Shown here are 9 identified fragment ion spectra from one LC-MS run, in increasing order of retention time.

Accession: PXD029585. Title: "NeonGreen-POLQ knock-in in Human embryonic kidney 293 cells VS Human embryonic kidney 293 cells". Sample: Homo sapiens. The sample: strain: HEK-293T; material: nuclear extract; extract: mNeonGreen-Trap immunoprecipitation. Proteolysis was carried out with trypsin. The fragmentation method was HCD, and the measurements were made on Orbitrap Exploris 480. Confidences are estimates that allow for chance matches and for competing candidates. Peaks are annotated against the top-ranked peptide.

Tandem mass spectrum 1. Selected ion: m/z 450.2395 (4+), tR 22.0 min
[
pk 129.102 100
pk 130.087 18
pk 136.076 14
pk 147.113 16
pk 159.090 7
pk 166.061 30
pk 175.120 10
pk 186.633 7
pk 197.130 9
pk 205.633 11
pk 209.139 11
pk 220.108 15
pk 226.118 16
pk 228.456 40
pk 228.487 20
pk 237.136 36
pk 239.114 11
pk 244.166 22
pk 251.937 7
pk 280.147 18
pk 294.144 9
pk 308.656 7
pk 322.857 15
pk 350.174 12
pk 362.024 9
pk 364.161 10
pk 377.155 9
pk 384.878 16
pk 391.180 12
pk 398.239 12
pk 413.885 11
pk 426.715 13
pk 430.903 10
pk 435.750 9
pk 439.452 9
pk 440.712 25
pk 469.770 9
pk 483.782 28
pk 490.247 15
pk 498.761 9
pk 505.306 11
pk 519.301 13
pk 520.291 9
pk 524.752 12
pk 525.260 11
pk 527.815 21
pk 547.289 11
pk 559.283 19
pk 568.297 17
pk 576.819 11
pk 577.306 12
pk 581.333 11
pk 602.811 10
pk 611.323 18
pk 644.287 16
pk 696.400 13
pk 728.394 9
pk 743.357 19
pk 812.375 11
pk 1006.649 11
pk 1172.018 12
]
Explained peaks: {"y1 +K": 147.113, "y2 +P": 244.166, "y5 +PM[Oxidation]A": 559.283, "y5++": 280.147, "y14++": 743.357, "b8++": 483.782, "b8+++": 322.857, "b9++ +A": 519.301, "b10++ +D": 576.819, "b10+++": 384.878, "b11+++ +S": 413.885, "y1-H2O": 129.102, "y1-NH3": 130.087, "y4-CH4SO": 398.239, "b10-NH3++": 568.297, "b11-H2O++": 611.323}
Best candidate: RRRPSALEADSPM[Oxidation]APK
Certainty: probable, 90%
Chemical formula: C74H128N26O24S; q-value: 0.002; Species: Homo sapiens

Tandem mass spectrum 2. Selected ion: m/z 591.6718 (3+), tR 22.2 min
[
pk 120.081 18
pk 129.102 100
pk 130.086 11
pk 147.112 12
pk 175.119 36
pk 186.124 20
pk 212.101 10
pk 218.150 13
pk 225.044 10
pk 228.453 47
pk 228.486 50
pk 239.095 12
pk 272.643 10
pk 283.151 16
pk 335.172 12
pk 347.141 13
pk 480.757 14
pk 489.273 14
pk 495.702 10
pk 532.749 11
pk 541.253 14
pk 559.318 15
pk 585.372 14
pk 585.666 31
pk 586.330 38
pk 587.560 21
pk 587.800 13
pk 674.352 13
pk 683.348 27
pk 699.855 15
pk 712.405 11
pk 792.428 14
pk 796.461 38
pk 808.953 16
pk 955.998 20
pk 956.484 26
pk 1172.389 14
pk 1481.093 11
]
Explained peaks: {"y1 +R": 175.119, "y5": 585.372, "y7 +PN": 796.461, "y15++": 808.953, "b4++": 283.151, "b7 +GVA": 792.428, "b9++ +GK": 489.273, "b9-NH3++": 480.757, "p-H2O+++": 585.666}
Best candidate: RHRDGVAGKPNPLLSR
Certainty: probable, 90%
Chemical formula: C75H129N29O21; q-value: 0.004; Species: Homo sapiens

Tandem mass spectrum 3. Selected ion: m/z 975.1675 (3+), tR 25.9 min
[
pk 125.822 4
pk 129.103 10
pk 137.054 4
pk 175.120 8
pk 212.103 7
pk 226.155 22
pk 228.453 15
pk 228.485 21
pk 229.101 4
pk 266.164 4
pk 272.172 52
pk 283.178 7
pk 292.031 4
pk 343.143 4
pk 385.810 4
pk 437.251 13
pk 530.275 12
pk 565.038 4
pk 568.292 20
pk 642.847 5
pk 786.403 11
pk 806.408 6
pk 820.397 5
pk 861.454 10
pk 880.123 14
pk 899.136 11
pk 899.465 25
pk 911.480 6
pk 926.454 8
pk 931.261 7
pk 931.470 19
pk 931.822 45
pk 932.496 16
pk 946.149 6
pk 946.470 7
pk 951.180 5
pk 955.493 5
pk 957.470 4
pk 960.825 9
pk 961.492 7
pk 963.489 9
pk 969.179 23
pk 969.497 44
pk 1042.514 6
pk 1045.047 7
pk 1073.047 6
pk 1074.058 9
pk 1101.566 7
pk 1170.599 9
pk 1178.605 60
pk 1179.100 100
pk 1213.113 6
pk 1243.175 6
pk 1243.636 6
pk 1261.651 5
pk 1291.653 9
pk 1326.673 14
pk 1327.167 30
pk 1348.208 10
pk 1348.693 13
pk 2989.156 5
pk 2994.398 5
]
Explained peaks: {"y1 +R": 175.120, "y2 +P": 272.172, "y10++": 530.275, "y12++ +PK": 642.847, "y22++": 1073.047, "y23++ +G": 1101.566, "y25++ +PG": 1178.605, "y28+++ +GPK": 880.123, "y29++ +G": 1348.208, "y29+++": 899.136, "b2 +MP": 229.101, "b4 +GG": 343.143, "b6 +PK": 568.292, "b15": 1291.653, "b19++": 820.397, "b29++": 1326.673, "y10-NH3": 1042.514, "y11-NH3": 1170.599, "p-H2O+++": 969.179, "p-NH3+++": 969.497, "PGG internal": 212.103, "GPK internal": 283.178, "PGGPK internal": 437.251, "y29+++ 13C": 899.465, "y25++ 13C": 1179.100, "b29++ 13C": 1327.167}
Best candidate: MPGGPKPGGGPGLSTPGGHPKPPHRGGGEPR
Certainty: probable, 90%
Chemical formula: C126H199N43O36S; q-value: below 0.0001; Species: Homo sapiens

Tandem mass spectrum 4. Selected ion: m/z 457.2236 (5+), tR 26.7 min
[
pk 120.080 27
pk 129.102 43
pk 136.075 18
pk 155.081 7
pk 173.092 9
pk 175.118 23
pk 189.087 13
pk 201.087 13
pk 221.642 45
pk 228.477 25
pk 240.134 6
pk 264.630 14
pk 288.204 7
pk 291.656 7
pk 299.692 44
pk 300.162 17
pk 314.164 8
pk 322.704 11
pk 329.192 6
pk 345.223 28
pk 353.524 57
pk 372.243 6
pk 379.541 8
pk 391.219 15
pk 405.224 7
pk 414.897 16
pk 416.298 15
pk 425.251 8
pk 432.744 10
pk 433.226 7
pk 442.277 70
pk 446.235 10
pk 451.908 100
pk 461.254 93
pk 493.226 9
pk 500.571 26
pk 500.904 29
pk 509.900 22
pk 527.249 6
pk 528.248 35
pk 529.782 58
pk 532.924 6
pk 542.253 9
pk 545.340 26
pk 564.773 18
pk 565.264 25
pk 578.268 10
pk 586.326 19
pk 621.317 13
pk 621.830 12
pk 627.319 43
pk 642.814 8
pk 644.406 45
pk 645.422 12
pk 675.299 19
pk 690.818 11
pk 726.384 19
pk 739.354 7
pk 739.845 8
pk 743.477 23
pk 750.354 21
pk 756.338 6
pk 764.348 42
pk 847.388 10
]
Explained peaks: {"y1 +R": 175.118, "y2 +L": 288.204, "y3 +G": 345.223, "y4 +P": 442.277, "y4++": 221.642, "b3++ +SEK": 173.092, "b12++": 690.818, "b13++ +F": 764.348, "b13+++": 509.900, "b14+++ +P": 542.253, "y4-NH3": 425.251, "b15-H2O++": 847.388, "a2": 189.087, "F immonium": 120.080}
Best candidate: SEKPHDRDRDGSFPSEPGLR
Certainty: probable, 90%
Chemical formula: C95H148N32O34; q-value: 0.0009; Species: Homo sapiens

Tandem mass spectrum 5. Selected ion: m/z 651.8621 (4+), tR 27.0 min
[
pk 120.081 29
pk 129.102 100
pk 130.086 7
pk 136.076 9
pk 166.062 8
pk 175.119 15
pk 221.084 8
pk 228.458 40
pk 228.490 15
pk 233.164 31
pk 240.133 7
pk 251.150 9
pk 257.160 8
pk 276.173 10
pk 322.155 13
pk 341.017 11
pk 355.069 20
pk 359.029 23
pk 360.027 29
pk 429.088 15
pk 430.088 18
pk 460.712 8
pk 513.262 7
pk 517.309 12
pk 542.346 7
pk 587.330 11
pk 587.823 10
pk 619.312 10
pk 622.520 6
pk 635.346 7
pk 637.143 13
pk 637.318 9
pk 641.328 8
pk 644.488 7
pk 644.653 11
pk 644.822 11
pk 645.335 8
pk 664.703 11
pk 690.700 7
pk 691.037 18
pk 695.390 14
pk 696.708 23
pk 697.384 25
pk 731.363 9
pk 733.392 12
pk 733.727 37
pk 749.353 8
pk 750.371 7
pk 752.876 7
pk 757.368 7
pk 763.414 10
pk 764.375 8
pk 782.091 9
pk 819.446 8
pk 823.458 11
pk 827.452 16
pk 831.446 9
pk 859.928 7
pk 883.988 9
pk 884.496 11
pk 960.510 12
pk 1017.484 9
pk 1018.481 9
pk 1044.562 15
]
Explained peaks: {"y6": 695.390, "y7 +Q": 823.458, "y8 +H": 960.510, "y10++ +LT": 587.823, "y13++ +THL": 763.414, "y14++ +Q": 827.452, "y15++ +L": 883.988, "y16+++ +H": 635.346, "y18++ +PS": 1044.562, "y18+++": 696.708, "y20+++ +KQ": 782.091, "b4": 517.309, "y1-H2O": 129.102, "y1-NH3": 130.086, "a2": 233.164, "F immonium": 120.081, "y15++ 13C": 884.496}
Best candidate: LFKQPSHLQTHLLTHQGTRPHK
Certainty: probable, 90%
Chemical formula: C117H186N38O30; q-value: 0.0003; Species: Homo sapiens

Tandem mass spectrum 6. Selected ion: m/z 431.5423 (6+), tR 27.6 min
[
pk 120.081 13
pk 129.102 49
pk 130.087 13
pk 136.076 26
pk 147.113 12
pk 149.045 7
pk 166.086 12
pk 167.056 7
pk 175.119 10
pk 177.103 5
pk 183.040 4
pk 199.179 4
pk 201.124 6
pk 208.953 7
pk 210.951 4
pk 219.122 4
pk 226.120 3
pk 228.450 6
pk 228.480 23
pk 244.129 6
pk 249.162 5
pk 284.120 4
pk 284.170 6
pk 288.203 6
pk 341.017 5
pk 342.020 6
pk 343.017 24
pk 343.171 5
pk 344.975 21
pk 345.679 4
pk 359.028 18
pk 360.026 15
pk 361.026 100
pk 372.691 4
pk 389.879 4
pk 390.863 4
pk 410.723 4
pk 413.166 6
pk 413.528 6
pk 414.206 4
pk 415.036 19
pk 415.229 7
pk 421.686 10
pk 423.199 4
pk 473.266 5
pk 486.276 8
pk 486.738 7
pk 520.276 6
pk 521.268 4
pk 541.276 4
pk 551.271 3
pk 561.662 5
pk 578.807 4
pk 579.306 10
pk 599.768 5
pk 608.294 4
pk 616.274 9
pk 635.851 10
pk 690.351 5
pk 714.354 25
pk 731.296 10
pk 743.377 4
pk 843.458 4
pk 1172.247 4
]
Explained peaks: {"y1 +K": 147.113, "y2 +H": 284.170, "y6": 690.351, "y6++": 345.679, "y7++ +H": 414.206, "b2 +KD": 244.129, "b6++": 372.691, "b8++ +DI": 486.738, "b10++ +QD": 608.294, "y1-H2O": 129.102, "y1-NH3": 130.087, "b2-H2O": 226.120, "b7-NH3++": 421.686, "b10-NH3++": 599.768, "Y immonium": 136.076}
Best candidate: KDTERNDIQDLHEYHSGYVHK
Certainty: probable, 90%
Chemical formula: C111H166N34O38; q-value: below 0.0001; Species: Homo sapiens

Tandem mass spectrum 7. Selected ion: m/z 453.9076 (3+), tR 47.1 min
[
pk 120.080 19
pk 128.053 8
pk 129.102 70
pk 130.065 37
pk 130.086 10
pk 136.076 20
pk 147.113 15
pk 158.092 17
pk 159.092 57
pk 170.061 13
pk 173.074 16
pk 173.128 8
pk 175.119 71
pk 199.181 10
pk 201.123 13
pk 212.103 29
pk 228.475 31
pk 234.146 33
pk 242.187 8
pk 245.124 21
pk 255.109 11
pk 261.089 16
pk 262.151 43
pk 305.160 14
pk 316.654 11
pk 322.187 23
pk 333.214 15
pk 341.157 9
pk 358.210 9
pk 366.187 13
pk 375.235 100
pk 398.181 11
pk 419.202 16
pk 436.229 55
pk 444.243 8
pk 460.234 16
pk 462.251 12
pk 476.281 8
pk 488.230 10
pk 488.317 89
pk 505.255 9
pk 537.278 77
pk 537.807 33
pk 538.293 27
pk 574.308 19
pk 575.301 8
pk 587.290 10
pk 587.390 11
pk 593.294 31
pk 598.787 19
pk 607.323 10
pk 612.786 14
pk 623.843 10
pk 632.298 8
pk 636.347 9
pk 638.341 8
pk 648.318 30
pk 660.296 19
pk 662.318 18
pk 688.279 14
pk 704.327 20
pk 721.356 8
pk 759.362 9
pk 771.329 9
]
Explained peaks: {"y1 +K": 147.113, "y2 +S": 234.146, "y3 +V": 333.214, "y4 +E": 462.251, "y5 +M": 593.294, "y6 +Q": 721.356, "b2 +KL": 242.187, "y1-H2O": 129.102, "y1-NH3": 130.086, "y4-H2O": 444.243, "y6-NH3": 704.327, "b8-H2O++": 505.255, "b10-NH3++": 598.787, "W immonium": 159.092}
Best candidate: KLPNWQMEVSK
Certainty: secure, 99%
Chemical formula: C61H98N16O17S; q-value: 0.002; Species: Homo sapiens

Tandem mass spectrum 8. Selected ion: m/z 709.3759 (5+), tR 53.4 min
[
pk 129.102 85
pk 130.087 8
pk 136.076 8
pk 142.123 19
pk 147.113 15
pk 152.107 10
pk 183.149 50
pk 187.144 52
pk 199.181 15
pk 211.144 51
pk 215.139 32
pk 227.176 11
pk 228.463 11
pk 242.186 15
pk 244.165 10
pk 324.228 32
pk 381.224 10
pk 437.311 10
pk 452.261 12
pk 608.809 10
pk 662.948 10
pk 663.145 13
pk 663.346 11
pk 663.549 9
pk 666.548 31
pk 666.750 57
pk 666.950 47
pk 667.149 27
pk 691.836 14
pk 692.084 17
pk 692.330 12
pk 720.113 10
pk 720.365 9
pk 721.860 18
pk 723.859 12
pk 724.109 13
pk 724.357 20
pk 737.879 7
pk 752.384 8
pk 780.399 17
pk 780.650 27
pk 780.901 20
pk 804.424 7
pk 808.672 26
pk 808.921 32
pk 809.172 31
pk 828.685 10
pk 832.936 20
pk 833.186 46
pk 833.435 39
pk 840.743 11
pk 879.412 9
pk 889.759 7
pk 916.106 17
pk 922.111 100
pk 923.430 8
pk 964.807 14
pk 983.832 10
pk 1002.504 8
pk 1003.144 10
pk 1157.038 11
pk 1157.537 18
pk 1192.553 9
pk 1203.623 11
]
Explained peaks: {"y1 +K": 147.113, "y3 +PH": 381.224, "y4 +A": 452.261, "y10++": 608.809, "y12++ +PE": 721.860, "y22+++": 840.743, "y23+++ +F": 889.759, "y24+++ +P": 922.111, "y25+++ +K": 964.807, "y26+++ +L": 1002.504, "y29^5 +PLI": 666.548, "b2 +LT": 215.139, "y1-H2O": 129.102, "y1-NH3": 130.087, "a2": 187.144, "PLI internal": 324.228, "PLIL internal": 437.311, "Y immonium": 136.076, "y29^5 13C": 666.750, "y29^5 13C2": 666.950, "y29^5 13C3": 667.149}
Best candidate: LTPLILKPFGNSISRYNGEPEHIERNDAPHK
Certainty: probable, 90%
Chemical formula: C158H248N46O47; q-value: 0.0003; Species: Homo sapiens

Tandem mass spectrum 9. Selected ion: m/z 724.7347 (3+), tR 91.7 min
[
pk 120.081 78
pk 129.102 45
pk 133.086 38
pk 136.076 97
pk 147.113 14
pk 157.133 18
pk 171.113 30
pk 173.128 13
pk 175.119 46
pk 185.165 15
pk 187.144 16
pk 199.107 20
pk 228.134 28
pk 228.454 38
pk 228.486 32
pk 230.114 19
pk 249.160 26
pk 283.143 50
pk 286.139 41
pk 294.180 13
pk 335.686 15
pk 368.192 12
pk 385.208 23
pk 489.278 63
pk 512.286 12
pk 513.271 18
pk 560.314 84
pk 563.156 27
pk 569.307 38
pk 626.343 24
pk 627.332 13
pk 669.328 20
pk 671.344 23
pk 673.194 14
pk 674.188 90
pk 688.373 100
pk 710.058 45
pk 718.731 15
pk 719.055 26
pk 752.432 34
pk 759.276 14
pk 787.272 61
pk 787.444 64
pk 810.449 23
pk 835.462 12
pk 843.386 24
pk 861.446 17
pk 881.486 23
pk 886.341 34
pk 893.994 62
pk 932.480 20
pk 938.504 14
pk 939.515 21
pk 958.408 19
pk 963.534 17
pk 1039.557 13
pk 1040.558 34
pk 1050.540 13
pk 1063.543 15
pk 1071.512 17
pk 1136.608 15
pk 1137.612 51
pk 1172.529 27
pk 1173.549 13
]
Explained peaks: {"y1 +R": 175.119, "y14++": 752.432, "y17++ +PAD": 893.994, "b2 +TQ": 230.114, "b6": 669.328, "b8 +VI": 881.486, "y18-NH3++": 963.534, "p-H2O+++": 718.731, "p-NH3+++": 719.055, "F immonium": 120.081}
Best candidate: TQRPADVIFATVRELVSGGR
Certainty: probable, 90%
Chemical formula: C94H158N30O29; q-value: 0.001; Species: Homo sapiens